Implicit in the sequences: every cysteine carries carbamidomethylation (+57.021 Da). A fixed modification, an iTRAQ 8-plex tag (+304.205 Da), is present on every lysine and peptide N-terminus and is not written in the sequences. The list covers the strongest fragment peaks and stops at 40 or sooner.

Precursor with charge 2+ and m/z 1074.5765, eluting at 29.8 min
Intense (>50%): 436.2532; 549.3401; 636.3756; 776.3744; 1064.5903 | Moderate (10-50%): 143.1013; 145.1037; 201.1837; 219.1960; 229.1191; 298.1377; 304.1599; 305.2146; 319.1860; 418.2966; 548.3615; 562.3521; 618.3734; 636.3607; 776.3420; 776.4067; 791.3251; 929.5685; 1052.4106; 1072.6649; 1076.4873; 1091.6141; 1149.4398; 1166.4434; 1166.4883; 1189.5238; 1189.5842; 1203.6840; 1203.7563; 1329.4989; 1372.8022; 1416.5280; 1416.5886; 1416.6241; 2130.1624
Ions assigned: 305.2146 is intact tag | 436.2532 is b1 | 549.3401 is b2 | 618.3734 is b3-18 | 636.3756 is b3 | 776.3744 is y6 | 1072.6649 is b7 | 1076.4873 is y9 | 1189.5842 is y10 | 1372.8022 is b10
Interpretation: MLSPLILGQDHYETAR
Chance of being right: 90%
Mods: only the fixed ones | Formula: C88[13C]7H154N25[15N]O28S | Calculated mass: 2147.1352 Da | Backbone bonds with an ion: 6 of 15 | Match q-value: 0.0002 | Precursor neutral mass: 2147.138 Da

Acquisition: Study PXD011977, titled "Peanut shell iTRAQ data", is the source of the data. Organism of origin: Arachis hypogaea. Sample details: run type: fraction series; material: shell; extract: high-pH reversed-phase peptide fraction; itraq channels: mixed treatment conditions. The protease here was trypsin. Recorded on TripleTOF 5600.